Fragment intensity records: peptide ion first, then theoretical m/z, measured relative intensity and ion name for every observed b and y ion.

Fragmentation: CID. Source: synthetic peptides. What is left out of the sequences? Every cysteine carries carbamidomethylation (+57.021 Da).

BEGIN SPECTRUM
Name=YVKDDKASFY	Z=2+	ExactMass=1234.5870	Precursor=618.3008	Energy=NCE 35
182.08 = 200 = y1
263.14 = 1400 = b2
329.15 = 1200 = y2
391.23 = 200 = b3
416.18 = 200 = y3
487.22 = 10000 = y4
506.26 = 1000 = b4
527.76 = 2400 = b9^2
536.77 = 2300 = y9^2
621.29 = 200 = b5
730.34 = 1400 = y6
749.38 = 700 = b6
820.42 = 1000 = b7
845.37 = 4099 = y7
907.45 = 1300 = b8
973.46 = 5601 = y8
1054.52 = 700 = b9
1072.53 = 300 = y9
END SPECTRUM

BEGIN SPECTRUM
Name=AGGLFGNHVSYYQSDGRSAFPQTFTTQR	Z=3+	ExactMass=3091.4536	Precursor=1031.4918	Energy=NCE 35
404.23 = 200 = y3
446.24 = 200 = b5
489.75 = 200 = y8^2
505.27 = 100 = y4
617.30 = 200 = b7
642.32 = 100 = y11^2
652.34 = 200 = y5
697.83 = 100 = b13^2
720.37 = 200 = y12^2
748.88 = 9600 = y13^2
753.39 = 400 = y6
754.36 = 1300 = b8
806.40 = 600 = y14^2
827.37 = 300 = b16^2
849.91 = 800 = y15^2
853.43 = 2000 = b9
881.45 = 300 = y7
905.42 = 300 = b17^2
913.94 = 1500 = y16^2
940.46 = 600 = b10
948.93 = 200 = b18^2
978.50 = 2200 = y8
984.45 = 1000 = b19^2
995.47 = 2300 = y17^2
1057.99 = 1200 = b20^2
1077.01 = 500 = y18^2
1103.53 = 400 = b11
1120.52 = 10000 = y19^2
1125.57 = 400 = y9
1170.06 = 4500 = y20^2
1196.61 = 400 = y10
1221.07 = 200 = b23^2
1238.59 = 3101 = y21^2
1266.59 = 400 = b12
1283.64 = 500 = y11
1295.61 = 1200 = y22^2
1324.12 = 3799 = y23^2
1394.65 = 300 = b13
1395.65 = 400 = b26^2
1397.65 = 2000 = y24^2
1439.74 = 100 = y12
1459.68 = 400 = b27^2
1481.68 = 200 = b14
1496.76 = 300 = y13
1596.71 = 800 = b15
END SPECTRUM

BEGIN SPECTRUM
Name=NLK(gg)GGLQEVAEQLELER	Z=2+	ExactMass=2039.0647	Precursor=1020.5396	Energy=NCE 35
304.16 = 300 = y2
417.25 = 2000 = y3
470.27 = 4099 = b3
527.29 = 400 = b4
546.29 = 2300 = y4
562.81 = 100 = b10^2
584.32 = 300 = b5
608.31 = 100 = y10^2
627.33 = 100 = b11^2
659.37 = 2700 = y5
697.40 = 1400 = b6
728.89 = 200 = y12^2
747.90 = 200 = b13^2
787.43 = 3501 = y6
825.46 = 1300 = b7
868.96 = 100 = b15^2
906.98 = 7998 = y15^2
916.47 = 3899 = y7
933.48 = 200 = b16^2
954.50 = 2500 = b8
963.52 = 5801 = y16^2
987.51 = 9399 = y8
1053.57 = 2800 = b9
1086.58 = 4199 = y9
1124.61 = 1700 = b10
1215.62 = 4099 = y10
1253.65 = 1500 = b11
1343.68 = 4399 = y11
1381.71 = 1200 = b12
1456.76 = 1100 = y12
1494.79 = 1500 = b13
1513.79 = 2400 = y13
1570.81 = 10000 = y14
1623.83 = 1200 = b14
1736.92 = 700 = b15
1812.95 = 400 = y15
1865.96 = 1100 = b16
END SPECTRUM

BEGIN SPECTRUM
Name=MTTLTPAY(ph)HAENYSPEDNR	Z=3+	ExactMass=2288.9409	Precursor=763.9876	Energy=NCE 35
233.10 = 100 = b2
289.16 = 300 = y2
315.65 = 500 = y5^2
334.14 = 100 = b3
447.23 = 200 = b4
548.27 = 700 = b5
584.25 = 100 = b10^2
630.28 = 1100 = y5
648.77 = 200 = b11^2
705.79 = 200 = b12^2
716.36 = 200 = b7
717.32 = 900 = y6
787.80 = 200 = y12^2
823.32 = 400 = y13^2
830.84 = 400 = b14^2
871.84 = 10000 = y14^2
880.38 = 200 = y7
922.37 = 5898 = y15^2
978.91 = 1100 = y16^2
994.42 = 200 = y8
1001.40 = 200 = b17^2
1029.43 = 2500 = y17^2
1079.96 = 600 = y18^2
END SPECTRUM

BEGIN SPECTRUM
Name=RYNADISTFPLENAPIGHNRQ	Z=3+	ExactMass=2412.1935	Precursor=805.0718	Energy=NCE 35
277.64 = 116 = y4^2
303.18 = 116 = y2
306.15 = 233 = y5^2
362.70 = 233 = y6^2
411.22 = 2559 = y7^2
417.22 = 1279 = y3
434.21 = 233 = b3
446.74 = 814 = y8^2
461.22 = 233 = b8^2
503.76 = 930 = y9^2
505.25 = 349 = b4
554.28 = 814 = y4
568.28 = 698 = y10^2
583.29 = 349 = b10^2
611.30 = 3257 = y5
620.28 = 2673 = b5
624.83 = 349 = y11^2
639.83 = 349 = b11^2
673.35 = 5000 = y12^2
704.35 = 465 = b12^2
724.38 = 1744 = y6
733.36 = 2559 = b6
746.89 = 2094 = y13^2
761.37 = 1163 = b13^2
797.41 = 3257 = y14^2
820.39 = 698 = b7
821.44 = 10000 = y7
845.42 = 349 = b15^2
892.47 = 1744 = y8
897.47 = 1744 = y16^2
901.96 = 233 = b16^2
921.44 = 2559 = b8
930.47 = 233 = b17^2
954.98 = 233 = y17^2
990.50 = 698 = y18^2
999.00 = 1744 = b18^2
1006.52 = 2559 = y9
1047.52 = 465 = y19^2
1056.02 = 349 = b19^2
1068.51 = 8374 = b9
1129.05 = 233 = y20^2
1134.07 = 1163 = b20^2
1135.56 = 1511 = y10
1165.56 = 116 = b10
1248.64 = 349 = y11
1278.65 = 814 = b11
1345.70 = 1744 = y12
1407.69 = 581 = b12
1521.73 = 349 = b13
1592.77 = 930 = b14
1593.81 = 814 = y14
1802.91 = 116 = b16
END SPECTRUM

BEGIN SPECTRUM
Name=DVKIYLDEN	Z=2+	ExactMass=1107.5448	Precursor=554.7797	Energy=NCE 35
215.10 = 1300 = b2
228.64 = 400 = b4^2
262.10 = 1100 = y2
310.18 = 300 = b5^2
343.20 = 1600 = b3
366.72 = 200 = b6^2
377.13 = 6299 = y3
424.23 = 600 = b7^2
447.73 = 500 = y7^2
456.28 = 5698 = b4
488.75 = 2200 = b8^2
490.21 = 7202 = y4
497.27 = 1400 = y8^2
619.34 = 6001 = b5
653.28 = 5698 = y5
732.43 = 10000 = b6
766.36 = 5898 = y6
847.46 = 6299 = b7
894.46 = 5498 = y7
976.50 = 6602 = b8
993.53 = 100 = y8
END SPECTRUM

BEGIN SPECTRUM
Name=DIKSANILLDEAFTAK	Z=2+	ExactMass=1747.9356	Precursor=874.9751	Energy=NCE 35
319.20 = 400 = y3
357.21 = 200 = b3
444.25 = 100 = b4
466.27 = 900 = y4
484.79 = 100 = b9^2
504.27 = 100 = y9^2
515.28 = 700 = b5
537.30 = 600 = y5
542.31 = 100 = b10^2
560.82 = 100 = y10^2
617.84 = 400 = y11^2
629.33 = 1200 = b6
642.35 = 300 = b12^2
653.36 = 200 = y12^2
666.35 = 1700 = y6
696.87 = 300 = y13^2
742.41 = 2800 = b7
760.92 = 10000 = y14^2
766.40 = 100 = b14^2
781.37 = 5000 = y7
801.92 = 400 = b15^2
817.46 = 2800 = y15^2
855.49 = 2400 = b8
894.46 = 4600 = y8
968.58 = 2900 = b9
1007.54 = 7500 = y9
1083.60 = 700 = b10
1120.62 = 3799 = y10
1212.65 = 500 = b11
1234.67 = 200 = y11
1283.68 = 900 = b12
1392.74 = 100 = y13
1430.75 = 900 = b13
1520.83 = 200 = y14
1531.80 = 300 = b14
1602.84 = 400 = b15
END SPECTRUM

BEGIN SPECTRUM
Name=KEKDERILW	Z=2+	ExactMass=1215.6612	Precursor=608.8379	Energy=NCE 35
205.10 = 800 = y1
258.14 = 500 = b2
318.18 = 500 = y2
386.24 = 600 = b3
416.22 = 300 = y6^2
431.27 = 200 = y3
450.25 = 800 = b7^2
480.27 = 1300 = y7^2
501.27 = 1500 = b4
506.79 = 10000 = b8^2
544.79 = 2000 = y8^2
587.37 = 1801 = y4
630.31 = 400 = b5
716.41 = 5200 = y5
786.41 = 400 = b6
831.44 = 3000 = y6
899.49 = 700 = b7
959.53 = 3701 = y7
1012.58 = 1000 = b8
1088.57 = 2700 = y8
END SPECTRUM

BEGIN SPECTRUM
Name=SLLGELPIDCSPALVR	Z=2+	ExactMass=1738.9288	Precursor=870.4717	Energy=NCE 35
274.19 = 200 = y2
314.21 = 100 = b3
387.27 = 200 = y3
500.27 = 600 = b5
555.36 = 800 = y5
564.30 = 600 = y10^2
613.36 = 2200 = b6
620.84 = 600 = y11^2
642.39 = 600 = y6
710.41 = 300 = b7
713.87 = 400 = y13^2
770.41 = 800 = y14^2
802.42 = 700 = y7
823.49 = 500 = b8
826.96 = 300 = y15^2
917.45 = 1000 = y8
938.52 = 300 = b9
1030.54 = 200 = y9
1098.55 = 400 = b10
1127.59 = 10000 = y10
1185.58 = 400 = b11
1240.67 = 1200 = y11
1353.67 = 100 = b13
1369.71 = 100 = y12
1426.74 = 300 = y13
1466.76 = 400 = b14
1565.82 = 300 = b15
END SPECTRUM